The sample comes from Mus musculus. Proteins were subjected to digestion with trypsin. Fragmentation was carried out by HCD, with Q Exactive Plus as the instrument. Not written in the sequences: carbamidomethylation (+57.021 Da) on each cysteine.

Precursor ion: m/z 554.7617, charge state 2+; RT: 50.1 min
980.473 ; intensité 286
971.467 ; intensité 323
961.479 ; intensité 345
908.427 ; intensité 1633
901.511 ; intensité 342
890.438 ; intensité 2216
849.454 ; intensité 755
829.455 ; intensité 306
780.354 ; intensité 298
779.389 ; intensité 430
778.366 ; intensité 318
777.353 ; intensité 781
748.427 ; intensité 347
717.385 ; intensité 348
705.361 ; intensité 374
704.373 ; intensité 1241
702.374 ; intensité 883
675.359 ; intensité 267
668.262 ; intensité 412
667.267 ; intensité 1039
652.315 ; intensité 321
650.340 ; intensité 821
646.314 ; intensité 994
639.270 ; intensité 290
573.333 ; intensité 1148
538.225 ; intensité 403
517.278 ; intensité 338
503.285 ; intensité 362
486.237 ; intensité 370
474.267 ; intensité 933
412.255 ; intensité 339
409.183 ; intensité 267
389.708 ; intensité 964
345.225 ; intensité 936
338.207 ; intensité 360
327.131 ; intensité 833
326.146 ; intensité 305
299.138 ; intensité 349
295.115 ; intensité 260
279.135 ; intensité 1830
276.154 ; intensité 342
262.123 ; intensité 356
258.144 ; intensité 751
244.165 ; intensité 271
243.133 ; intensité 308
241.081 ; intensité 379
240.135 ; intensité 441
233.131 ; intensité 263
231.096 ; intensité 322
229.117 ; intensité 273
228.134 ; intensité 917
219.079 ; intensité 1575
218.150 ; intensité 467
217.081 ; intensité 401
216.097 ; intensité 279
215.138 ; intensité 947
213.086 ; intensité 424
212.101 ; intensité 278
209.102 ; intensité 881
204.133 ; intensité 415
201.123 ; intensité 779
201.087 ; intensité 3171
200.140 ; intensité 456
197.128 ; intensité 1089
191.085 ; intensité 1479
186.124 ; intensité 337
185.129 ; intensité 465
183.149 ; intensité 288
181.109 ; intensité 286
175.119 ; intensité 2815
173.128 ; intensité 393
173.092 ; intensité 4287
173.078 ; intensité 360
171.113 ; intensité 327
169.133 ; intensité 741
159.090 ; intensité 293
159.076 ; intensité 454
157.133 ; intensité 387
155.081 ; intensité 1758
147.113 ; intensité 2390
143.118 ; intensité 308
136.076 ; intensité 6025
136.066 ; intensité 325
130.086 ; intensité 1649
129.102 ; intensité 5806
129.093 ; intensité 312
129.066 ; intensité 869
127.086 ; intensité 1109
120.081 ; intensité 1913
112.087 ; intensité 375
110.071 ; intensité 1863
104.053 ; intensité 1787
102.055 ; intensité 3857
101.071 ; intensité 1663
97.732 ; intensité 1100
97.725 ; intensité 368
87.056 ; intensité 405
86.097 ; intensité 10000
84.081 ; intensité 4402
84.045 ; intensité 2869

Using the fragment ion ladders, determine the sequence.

Precursor m/z 554.7617, charge 2+, neutral mass 1107.509 Da.

We read the y series from the C-terminus, starting from water plus a proton (19.018):
y1 175.119: +156.101 = R
y3 345.225: +170.106 = a gap, perhaps A + V, or G + L/I
y4 474.267: +129.042 = E
y5 573.333: +99.066 = V
y6 704.373: +131.040 = M
y? 890.438: +186.065 = a gap, perhaps W, or A + D, or E + G
y? 961.479: +71.041 = A
What remains between the final y ion and the whole peptide (MH+)? 147.04 = M(+15.99)

What the steps support is M[Oxidation]A[gap 186.065]MVE[gap 170.106]R; they leave the rest open.

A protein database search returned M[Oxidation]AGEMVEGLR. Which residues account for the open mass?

186.065 = GE (calculated 186.064)
170.106 = GL (calculated 170.106)
The peptide's calculated mass is 1107.505 Da.

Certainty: fairly confident, 90%
Competing matches: AEEEFNIEK (doubtful, 5%)
Labelled peaks, taking the likeliest candidate:
84.05  E-H2O immonium
86.10  L/I immonium
102.06  E immonium
104.05  M immonium
112.09  R-NH3 immonium
155.08  b2-CH4SO
175.12  y1
191.09  a2
212.10  b3-CH4SO
219.08  b2
345.23  y3
474.27  y4
573.33  y5
704.37  y6
890.44  y8
961.48  y9